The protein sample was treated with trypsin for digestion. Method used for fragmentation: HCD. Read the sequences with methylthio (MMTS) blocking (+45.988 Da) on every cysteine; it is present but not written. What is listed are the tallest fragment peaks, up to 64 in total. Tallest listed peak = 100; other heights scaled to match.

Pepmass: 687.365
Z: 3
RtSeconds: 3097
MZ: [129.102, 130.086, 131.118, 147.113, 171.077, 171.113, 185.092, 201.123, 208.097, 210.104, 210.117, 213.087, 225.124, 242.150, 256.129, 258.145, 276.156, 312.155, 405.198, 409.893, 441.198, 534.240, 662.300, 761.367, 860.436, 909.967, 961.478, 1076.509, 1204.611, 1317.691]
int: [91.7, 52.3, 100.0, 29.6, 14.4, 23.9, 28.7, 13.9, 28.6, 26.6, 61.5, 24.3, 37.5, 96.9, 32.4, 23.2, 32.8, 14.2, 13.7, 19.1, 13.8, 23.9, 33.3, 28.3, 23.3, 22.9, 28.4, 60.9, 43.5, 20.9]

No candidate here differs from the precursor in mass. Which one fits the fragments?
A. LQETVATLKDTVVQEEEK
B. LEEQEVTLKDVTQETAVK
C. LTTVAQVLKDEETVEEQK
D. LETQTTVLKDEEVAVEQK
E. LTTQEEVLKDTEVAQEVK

Answer: A

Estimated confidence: 99%
Assignments: [(129.102, "y1-H2O"), (130.086, "y1-NH3"), (147.113, "y1"), (171.113, "int(VA)"), (201.123, "int(TV)"), (225.124, "b2-NH3"), (242.150, "b2"), (258.145, "y2-H2O"), (276.156, "y2"), (405.198, "y3"), (534.240, "y4"), (662.300, "y5"), (761.367, "y6"), (860.436, "y7"), (909.967, "y16^2"), (961.478, "y8"), (1076.509, "y9"), (1204.611, "y10"), (1317.691, "y11")]